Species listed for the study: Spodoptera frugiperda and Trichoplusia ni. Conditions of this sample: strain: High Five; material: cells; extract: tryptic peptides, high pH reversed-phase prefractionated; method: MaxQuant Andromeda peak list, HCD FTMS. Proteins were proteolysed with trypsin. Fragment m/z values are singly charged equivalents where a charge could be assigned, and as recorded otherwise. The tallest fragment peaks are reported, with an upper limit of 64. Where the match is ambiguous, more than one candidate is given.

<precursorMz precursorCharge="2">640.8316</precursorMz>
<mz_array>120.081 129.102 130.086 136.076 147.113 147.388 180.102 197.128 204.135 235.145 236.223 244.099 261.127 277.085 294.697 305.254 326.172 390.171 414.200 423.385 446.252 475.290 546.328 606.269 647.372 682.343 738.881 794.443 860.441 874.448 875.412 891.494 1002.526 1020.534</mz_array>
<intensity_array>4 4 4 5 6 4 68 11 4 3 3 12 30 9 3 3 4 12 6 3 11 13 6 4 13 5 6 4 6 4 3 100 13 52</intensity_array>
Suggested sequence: IM[Oxidation]EPFTASQLK
Match probability: 65%
Not ruled out: LM[Oxidation]EPFTASQLK (confidence 35%)
Measured neutral mass: 1279.649 Da
Annotated peaks for the leading candidate: 147.113 [y1]; 475.290 [y4]; 546.328 [y5]; 647.372 [y6]; 794.443 [y7]; 891.494 [y8]; 446.252 [y8 2+]; 1020.534 [y9]; 261.127 [b2]; 390.171 [b3]; 129.102 [y1-H2O]; 130.086 [y1-NH3]; 1002.526 [y9-H2O]; 197.128 [b2-CH4SO]; 326.172 [b3-CH4SO]; 277.085 [internal M[Oxidation]E]; 120.081 [imm(F)]